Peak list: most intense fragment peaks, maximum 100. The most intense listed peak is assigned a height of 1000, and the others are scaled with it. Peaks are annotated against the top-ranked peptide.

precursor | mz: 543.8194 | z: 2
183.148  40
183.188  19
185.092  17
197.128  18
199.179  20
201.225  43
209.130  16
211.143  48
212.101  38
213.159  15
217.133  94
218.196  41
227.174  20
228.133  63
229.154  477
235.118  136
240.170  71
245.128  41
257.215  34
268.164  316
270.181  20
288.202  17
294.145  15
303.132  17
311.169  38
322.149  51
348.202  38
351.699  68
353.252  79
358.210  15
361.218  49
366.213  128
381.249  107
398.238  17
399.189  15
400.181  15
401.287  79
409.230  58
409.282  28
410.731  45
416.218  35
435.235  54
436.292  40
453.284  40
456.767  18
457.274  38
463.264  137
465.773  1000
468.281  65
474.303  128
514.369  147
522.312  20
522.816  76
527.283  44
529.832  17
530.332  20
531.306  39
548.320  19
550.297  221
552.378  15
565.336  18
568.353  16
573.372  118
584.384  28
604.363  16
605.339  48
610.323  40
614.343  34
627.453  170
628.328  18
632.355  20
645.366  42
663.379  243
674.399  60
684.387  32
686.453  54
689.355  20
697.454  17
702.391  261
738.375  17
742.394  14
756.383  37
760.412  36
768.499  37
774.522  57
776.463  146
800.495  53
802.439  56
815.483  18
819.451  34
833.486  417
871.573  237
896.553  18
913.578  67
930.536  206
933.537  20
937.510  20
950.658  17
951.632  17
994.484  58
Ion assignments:
- y2 +PL, 229.154
- y3 +H, 366.213
- y4 +P, 463.264
- y5 +S, 550.297
- y6 +L, 663.379
- y7 +L, 776.463
- y8 +G, 833.486
- y9 +P, 930.536
- y9++, 465.773
- b3 +(+43.01)-IPG, 311.169
- y2-H2O, 211.143
- y3-H2O, 348.202
- y6-H2O, 645.366
- y9-H2O++, 456.767
- int. SP, 185.092
- int. LL-CO, 199.179
- int. LL, 227.174
- int. PH, 235.118
- int. PGL, 268.164
- int. SPH, 322.149
- int. PGLL, 381.249
- int. LSPH, 435.235
- int. PGLLS, 468.281
- int. PGLLSP, 565.336
Top hit: (+43.01)-IPGLLSPHPL
Match confidence: 99%
Elemental formula: C51H83N13O13; Monoisotopic mass: 1085.6233 Da; Source protein: Fatty acid synthase (FASN, P49327); Protein positions: 1256-1265; Measured neutral mass: 1085.624 Da; Order not shown by the fragments: P9-L10

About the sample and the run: Species: Homo sapiens. Sample details: strain: BT-474; material: cultured breast cancer cells; extract: full proteome, hydrophilic strong anion exchange fractionation; fraction: 5. Peptide fragmentation: HCD.